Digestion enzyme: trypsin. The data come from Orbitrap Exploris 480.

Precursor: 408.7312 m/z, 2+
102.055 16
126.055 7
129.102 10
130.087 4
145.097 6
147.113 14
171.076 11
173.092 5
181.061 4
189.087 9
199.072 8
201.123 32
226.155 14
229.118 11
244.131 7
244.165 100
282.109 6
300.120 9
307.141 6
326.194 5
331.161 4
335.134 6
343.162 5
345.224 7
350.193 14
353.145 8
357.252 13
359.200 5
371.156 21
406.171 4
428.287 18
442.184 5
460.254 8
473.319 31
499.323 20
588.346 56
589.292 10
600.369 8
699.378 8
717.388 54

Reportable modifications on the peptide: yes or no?
Modifications to report: none.

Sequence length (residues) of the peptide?
7 residues in total.

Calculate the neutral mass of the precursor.
815.448 Da, the result of (m/z minus 1.00728) times 2.

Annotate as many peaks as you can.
{"147.113": "y1 +K", "473.319": "y4 +GIR", "588.346": "y5 +D", "717.388": "y6 +E", "359.200": "y6 2+", "229.118": "b2 +VE", "129.102": "y1-H2O", "130.087": "y1-NH3", "699.378": "y6-H2O", "350.193": "y6-H2O 2+", "201.123": "a2", "102.055": "Imm-E"}

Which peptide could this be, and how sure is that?
VEDGIRK - 98%